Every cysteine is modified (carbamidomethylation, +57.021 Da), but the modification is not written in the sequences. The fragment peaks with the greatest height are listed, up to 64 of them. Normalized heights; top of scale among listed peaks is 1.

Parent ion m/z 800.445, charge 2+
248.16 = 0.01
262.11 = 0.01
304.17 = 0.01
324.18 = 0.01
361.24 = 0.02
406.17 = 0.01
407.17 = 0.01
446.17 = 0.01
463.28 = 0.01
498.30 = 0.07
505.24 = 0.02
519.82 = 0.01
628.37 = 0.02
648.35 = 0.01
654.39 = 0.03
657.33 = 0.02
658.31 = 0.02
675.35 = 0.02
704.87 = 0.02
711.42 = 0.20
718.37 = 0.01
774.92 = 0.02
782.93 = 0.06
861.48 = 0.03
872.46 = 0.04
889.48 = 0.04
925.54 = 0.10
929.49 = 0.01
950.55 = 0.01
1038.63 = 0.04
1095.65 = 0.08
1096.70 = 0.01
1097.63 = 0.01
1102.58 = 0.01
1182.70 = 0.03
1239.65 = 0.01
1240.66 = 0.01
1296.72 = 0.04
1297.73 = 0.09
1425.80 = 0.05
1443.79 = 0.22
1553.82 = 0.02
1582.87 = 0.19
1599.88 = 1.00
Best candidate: GVFNSGLK[hydroxyisobutyryl]GGVHLTK
Posterior probability: 90%
Matched intensity: 80%
Bond coverage: 11 of 14
Species: Mus musculus
Precursor neutral mass: 1598.875 Da
Residues the ladder does not order: G1-V2, G10-V11, T14-K15
Annotation:
y_2	248.16
b_3	304.17
y_3	361.24
y_8(2+)	463.28
y_4	498.30
b_5	505.24
y_9(2+)	519.82
y_6	654.39
b_7-18	657.33
b_7-17	658.31
b_7	675.35
y_7	711.42
a_8	861.48
b_8-17	872.46
b_8	889.48
y_8	925.54
b_9-17	929.49
y_9	1038.63
y_10	1095.65
b_11	1102.58
y_11	1182.70
b_12	1239.65
y_12	1296.72
y_13-18	1425.80
y_13	1443.79
precursor	1599.88

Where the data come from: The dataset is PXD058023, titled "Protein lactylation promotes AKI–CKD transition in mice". Taxon: Mus musculus. Sample conditions: material: kidney. Protease used: trypsin. Instrument for these spectra: timsTOF Pro. The software merged each recognised isotope cluster into one peak at charge 1.